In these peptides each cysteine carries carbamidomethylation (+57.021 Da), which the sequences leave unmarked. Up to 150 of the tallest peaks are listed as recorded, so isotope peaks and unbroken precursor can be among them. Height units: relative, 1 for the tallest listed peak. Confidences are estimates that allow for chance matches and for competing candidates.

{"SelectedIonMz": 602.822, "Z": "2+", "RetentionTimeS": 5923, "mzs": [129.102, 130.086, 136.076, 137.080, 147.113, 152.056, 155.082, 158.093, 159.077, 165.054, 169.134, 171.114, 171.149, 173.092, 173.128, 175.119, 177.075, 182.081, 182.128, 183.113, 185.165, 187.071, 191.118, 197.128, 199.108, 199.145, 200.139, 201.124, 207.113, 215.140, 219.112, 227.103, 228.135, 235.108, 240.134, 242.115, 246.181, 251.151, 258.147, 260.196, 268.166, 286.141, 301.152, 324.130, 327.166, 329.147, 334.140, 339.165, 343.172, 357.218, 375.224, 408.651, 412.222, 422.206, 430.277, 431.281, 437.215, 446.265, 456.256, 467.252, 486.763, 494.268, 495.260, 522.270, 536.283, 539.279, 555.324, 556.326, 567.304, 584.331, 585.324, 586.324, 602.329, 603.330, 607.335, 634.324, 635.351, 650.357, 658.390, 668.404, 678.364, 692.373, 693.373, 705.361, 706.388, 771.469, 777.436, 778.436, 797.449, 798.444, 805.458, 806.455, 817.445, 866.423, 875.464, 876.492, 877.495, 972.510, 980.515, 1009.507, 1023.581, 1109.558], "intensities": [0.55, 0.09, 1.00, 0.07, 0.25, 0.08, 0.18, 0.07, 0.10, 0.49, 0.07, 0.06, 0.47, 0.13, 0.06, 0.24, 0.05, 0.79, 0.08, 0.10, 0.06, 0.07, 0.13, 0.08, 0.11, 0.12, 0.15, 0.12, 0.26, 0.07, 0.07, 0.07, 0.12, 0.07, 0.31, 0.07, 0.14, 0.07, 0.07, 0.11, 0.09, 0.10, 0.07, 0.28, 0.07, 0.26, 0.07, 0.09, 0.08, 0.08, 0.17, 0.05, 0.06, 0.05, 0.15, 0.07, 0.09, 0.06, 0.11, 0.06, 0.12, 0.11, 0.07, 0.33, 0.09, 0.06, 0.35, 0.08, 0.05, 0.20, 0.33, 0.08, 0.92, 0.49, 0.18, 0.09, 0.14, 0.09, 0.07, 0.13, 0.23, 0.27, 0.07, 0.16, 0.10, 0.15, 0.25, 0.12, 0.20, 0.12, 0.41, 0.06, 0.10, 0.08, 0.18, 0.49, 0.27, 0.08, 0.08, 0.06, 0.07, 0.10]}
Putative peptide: VVGEHIGLAFY (near certain)
Modified residues: none | Formula: C58H85N13O15 | Calculated monoisotopic mass: 1203.6288 Da | Backbone bonds with an ion: 7 of 10 | Source protein: tRNA-specific 2-thiouridylase MnmA (mnmA, Q1LJ45) | Location: 226-236 | Precursor neutral mass: 1203.629 Da | Cleavage: one end was not made by the enzyme | Order not fixed by the main ion series: G3-H5
Peak identities:
| m/z | ion |
|---|---|
| 136.076 | Y immonium |
| 182.081 | y1 |
| 876.492 | b9 |
| 171.149 | a2 |
| 805.458 | b8 |
| 522.270 | b5 |
| 324.130 | int(GEH) |
| 692.373 | b7 |
| 877.495 | b9 isotope |
| 329.147 | y2 |
| 635.351 | b6 |
| 199.145 | b2 |
| 286.141 | int(VGE) |
| 437.215 | int(GEHI) |
| 693.373 | b7 isotope |
| 137.080 | Y immonium isotope |
| 495.260 | y4-H2O |
| 806.455 | b8 isotope |

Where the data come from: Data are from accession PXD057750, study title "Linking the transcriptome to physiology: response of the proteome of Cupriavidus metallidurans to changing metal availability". Sampled organism(s): Cupriavidus metallidurans CH34. Experimental condition: medium: Tris-buffered mineral salt medium with sodium gluconate. The peptides come from proteins digested with trypsin. Measured on Orbitrap Exploris 480 (HCD).